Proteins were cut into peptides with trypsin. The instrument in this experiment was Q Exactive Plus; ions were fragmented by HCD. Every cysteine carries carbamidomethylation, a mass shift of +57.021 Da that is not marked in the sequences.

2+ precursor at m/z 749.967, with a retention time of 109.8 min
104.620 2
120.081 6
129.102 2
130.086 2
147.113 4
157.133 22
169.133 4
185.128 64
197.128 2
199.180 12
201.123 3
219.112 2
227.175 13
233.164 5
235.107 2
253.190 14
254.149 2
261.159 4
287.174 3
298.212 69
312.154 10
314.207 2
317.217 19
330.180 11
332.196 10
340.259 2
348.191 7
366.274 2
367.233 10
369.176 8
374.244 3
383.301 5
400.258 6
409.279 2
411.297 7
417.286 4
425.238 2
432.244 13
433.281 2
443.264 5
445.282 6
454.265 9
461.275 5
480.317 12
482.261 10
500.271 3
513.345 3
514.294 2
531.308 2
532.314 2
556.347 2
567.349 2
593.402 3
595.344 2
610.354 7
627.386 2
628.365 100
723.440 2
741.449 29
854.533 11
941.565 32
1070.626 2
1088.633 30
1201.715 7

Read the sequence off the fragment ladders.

The neutral mass is 1497.919 Da for the 2+ precursor at m/z 749.967.

y ladder from the C-terminus, baseline water + proton = 19.018:
y1 147.113: +128.095 = K
y3 317.217: +170.104 = a gap that could be A + V, or G + L/I
y4 432.244: +115.027 = D
y5 531.308: +99.064 = V
y6 628.365: +97.057 = P
y7 741.449: +113.084 = L/I
y8 854.533: +113.084 = L/I
y9 941.565: +87.032 = S
y10 1088.633: +147.068 = F
y11 1201.715: +113.082 = L/I
Spacing between the final y ion and MH+: 297.21 = a gap of unknown composition

b ions in order from the N-terminus, measured from a proton (1.007):
b2 185.128: +184.121 = a gap that could be A + L/I
b3 298.212: +113.084 = L/I
b4 411.297: +113.085 = L/I

What the steps support is <184.121>LLFSLLPVD<170.104>K; they leave the rest open. I and L are not distinguished.

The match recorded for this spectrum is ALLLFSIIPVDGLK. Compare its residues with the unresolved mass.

AL weighs 184.121, for the gap of 184.121.
GL weighs 170.106, for the gap of 170.104.
The whole peptide comes to 1497.917 Da, against 1497.919 measured.

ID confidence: confident, 99%
Peak assignments: [(120.08, "imm(F)"), (129.10, "y(1)-H2O"), (130.09, "y(1)-NH3"), (147.11, "y(1)"), (157.13, "a(2)"), (169.13, "int. PV-CO"), (185.13, "b(2)"), (197.13, "int. PV"), (199.18, "int. LL-CO"), (201.12, "int. SI"), (227.18, "int. LL"), (233.16, "int. LF-CO"), (235.11, "int. FS"), (261.16, "int. LF"), (298.21, "b(3)"), (312.15, "int. PVD"), (314.21, "int. SII"), (317.22, "y(3)"), (330.18, "int. LFS-H2O"), (340.26, "int. LLL"), (348.19, "int. LFS"), (369.18, "int. PVDG"), (374.24, "int. LLF"), (383.30, "a(4)"), (411.30, "b(4)"), (425.24, "int. IPVD"), (432.24, "y(4)"), (461.28, "int. LLFS"), (482.26, "int. PVDGL"), (531.31, "y(5)"), (610.35, "y(6)-H2O"), (627.39, "b(6)-H2O"), (628.37, "y(6)"), (723.44, "y(7)-H2O"), (741.45, "y(7)"), (854.53, "y(8)"), (941.57, "y(9)"), (1070.63, "y(10)-H2O"), (1088.63, "y(10)"), (1201.72, "y(11)")]